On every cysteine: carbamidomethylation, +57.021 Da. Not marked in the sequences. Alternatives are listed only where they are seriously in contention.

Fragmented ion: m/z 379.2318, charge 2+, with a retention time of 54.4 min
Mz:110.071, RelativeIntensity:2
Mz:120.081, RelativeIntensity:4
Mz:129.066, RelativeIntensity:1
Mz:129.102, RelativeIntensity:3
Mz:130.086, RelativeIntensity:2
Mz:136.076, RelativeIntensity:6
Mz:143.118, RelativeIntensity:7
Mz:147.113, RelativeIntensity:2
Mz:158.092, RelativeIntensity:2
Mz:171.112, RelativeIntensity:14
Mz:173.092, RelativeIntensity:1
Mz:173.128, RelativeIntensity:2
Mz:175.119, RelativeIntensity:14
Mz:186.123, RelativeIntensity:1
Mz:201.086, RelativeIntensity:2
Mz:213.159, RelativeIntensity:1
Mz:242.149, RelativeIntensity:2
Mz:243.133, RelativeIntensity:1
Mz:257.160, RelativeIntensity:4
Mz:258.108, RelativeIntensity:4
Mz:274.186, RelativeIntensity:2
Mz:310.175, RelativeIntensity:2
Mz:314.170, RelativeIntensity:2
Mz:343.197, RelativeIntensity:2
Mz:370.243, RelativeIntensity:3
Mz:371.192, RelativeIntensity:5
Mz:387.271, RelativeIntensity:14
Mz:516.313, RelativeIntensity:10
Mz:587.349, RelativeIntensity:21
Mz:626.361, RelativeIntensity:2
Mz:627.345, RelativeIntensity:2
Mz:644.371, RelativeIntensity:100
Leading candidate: IGAQ[+0.9840]LVR 75%; LGAQ[+0.9840]LVR 25%
I/L variants: identical fragment masses.
Observed mass: 756.449 Da
Labelled peaks (best match): 129.066 is int(GA), 143.118 is a2, 158.092 is y1-NH3, 171.112 is b2, 173.092 is int(AQ[+0.9840]-CO), 175.119 is y1, 201.086 is int(AQ[+0.9840]), 213.159 is int(LV), 242.149 is b3, 243.133 is int(Q[+0.9840]L), 257.160 is y2-NH3, 258.108 is int(GAQ[+0.9840]), 274.186 is y2, 314.170 is int(AQ[+0.9840]L), 343.197 is a4, 370.243 is y3-NH3, 371.192 is b4, 387.271 is y3, 516.313 is y4, 587.349 is y5, 627.345 is y6-NH3, 644.371 is y6

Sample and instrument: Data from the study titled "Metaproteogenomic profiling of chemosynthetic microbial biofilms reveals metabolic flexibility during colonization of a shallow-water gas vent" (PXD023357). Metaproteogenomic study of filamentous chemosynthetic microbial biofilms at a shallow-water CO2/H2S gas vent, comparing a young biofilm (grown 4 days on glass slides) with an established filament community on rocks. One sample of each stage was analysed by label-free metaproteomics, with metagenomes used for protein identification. Conditions of this sample: organism: microbial mat metagenome (Epsilon- and Gammaproteobacteria); material: filamentous microbial biofilm; setting: shallow-water marine gas vent, about 3 m depth; extract: total protein, Laemmli buffer and urea, in-gel trypsin digest; method: label-free nanoLC-MS/MS, C18, Q Exactive HF, data-dependent acquisition. Digestion was done with trypsin.